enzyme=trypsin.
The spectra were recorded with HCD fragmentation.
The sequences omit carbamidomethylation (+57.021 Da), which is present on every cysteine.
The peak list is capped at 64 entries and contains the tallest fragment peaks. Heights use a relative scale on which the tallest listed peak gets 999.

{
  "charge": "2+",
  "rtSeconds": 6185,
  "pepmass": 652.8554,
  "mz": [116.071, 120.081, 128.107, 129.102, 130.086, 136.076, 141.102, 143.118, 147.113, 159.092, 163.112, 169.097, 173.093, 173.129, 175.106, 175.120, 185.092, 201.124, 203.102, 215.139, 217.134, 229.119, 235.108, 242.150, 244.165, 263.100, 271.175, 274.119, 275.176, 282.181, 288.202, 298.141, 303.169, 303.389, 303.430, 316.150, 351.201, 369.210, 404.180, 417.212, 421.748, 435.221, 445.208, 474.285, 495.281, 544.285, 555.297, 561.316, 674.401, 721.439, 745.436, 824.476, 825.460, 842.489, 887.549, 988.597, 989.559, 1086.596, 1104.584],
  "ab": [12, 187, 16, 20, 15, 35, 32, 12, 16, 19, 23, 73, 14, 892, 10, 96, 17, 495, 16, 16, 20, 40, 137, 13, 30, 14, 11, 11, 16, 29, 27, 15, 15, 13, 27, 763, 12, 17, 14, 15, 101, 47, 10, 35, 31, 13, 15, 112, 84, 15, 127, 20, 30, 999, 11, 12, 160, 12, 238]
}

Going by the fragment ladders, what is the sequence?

Precursor (2+) at m/z 652.8554: neutral mass 1303.696 Da.

From the C-terminus, the y series, with water plus one proton (19.018) as its origin:
y1 175.120: +156.102 = R
y2 288.202: +113.082 = L/I
y3 474.285: +186.083 = W
y4 561.316: +87.031 = S
y5 674.401: +113.085 = L/I
y6 745.436: +71.035 = A
y7 842.489: +97.053 = P
y8 989.559: +147.070 = F
y9 1104.584: +115.025 = D
Difference between MH+ and the last y ion: 200.12 = possibly L/I + S, or T + V

Starting from a proton (1.007), the b series reads from the N-terminus:
b2 201.124: +200.117 = possibly L/I + S, or T + V
b3 316.150: +115.026 = D

Result: {200.117}DFPALSWLR, incomplete where a mass is shown. L stands for leucine or isoleucine, which have the same mass.

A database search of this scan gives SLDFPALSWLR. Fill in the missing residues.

200.117: SL, 200.116 by calculation
Whole peptide: calculated 1303.692 Da, measured 1303.696.

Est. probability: 99%
Annotated peaks:
120.081 imm(F)
141.102 internal PA-28
159.092 imm(W)
169.097 internal PA
173.129 a2
175.120 y1
201.124 b2
229.119 internal LD
235.108 internal DF-28
263.100 internal DF
271.175 y2-17
274.119 internal SW
282.181 internal PAL
288.202 y2
298.141 b3-18
316.150 b3
369.210 internal PALS
421.748 y7^2
445.208 b4-18
474.285 y3
495.281 y8^2
544.285 y4-17
555.297 internal PALSW
561.316 y4
674.401 y5
745.436 y6
824.476 y7-18
825.460 y7-17
842.489 y7
989.559 y8
1104.584 y9